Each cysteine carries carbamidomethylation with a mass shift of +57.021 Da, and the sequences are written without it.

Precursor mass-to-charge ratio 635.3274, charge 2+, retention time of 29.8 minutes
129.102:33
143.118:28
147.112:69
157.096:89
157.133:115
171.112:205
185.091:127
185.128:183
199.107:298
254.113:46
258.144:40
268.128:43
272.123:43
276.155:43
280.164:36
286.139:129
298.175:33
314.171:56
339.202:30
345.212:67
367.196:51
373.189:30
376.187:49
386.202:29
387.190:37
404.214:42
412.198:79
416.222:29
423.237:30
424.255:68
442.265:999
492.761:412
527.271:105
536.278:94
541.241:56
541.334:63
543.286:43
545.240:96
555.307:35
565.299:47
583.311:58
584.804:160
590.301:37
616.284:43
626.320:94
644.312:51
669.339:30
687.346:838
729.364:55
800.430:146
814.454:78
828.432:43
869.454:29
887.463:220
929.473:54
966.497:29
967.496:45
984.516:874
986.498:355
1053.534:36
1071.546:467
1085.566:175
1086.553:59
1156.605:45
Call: TPSPSLPWQEK
Confidence in the match: 0.99
Competing matches: n/a
Modified residues: none | Elemental formula: C58H88N14O18 | Monoisotopic mass: 1268.6401 Da | Error: +0.1 ppm | Matched intensity: 63% | Backbone bonds with an ion: 9 of 10 | Protein: Molybdopterin synthase catalytic subunit 1 (moaE1, A0A0D8FUN6) | Measured neutral mass: 1268.640 Da | Peptide ends: one end was not made by the enzyme | Residues the ladder does not order: P7-W8
Interpreted peaks: 147.112 [y1], 276.155 [y2], 404.214 [y3], 687.346 [y5], 800.430 [y6], 887.463 [y7], 984.516 [y8], 492.761 [y8^2+], 1071.546 [y9], 536.278 [y9^2+], 584.804 [y10^2+], 199.107 [b2], 286.139 [b3], 583.311 [b6], 129.102 [y1-18], 386.202 [y3-18], 387.190 [y3-17], 669.339 [y5-18], 869.454 [y7-18], 966.497 [y8-18], 967.496 [y8-17], 1053.534 [y9-18], 527.271 [y9-18^2+], 268.128 [b3-18], 565.299 [b6-18], 171.112 [a2], 258.144 [a3], 626.320 [precursor-18^2+], 157.096 [int PS-28], 185.091 [int PS], 254.113 [int SPS-18], 272.123 [int SPS], 280.164 [int PSL-18], 298.175 [int PSL], 412.198 [int PWQ], 541.241 [int PWQE]

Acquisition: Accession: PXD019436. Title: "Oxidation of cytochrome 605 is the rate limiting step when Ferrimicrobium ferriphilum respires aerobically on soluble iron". The sample was sourced from Ferrimicrobium acidiphilum DSM 19497. Recorded for this sample: strain: DSM 19497; material: cells. Digestion was done with trypsin. Tandem mass spectra were obtained on Orbitrap Fusion by means of HCD fragmentation.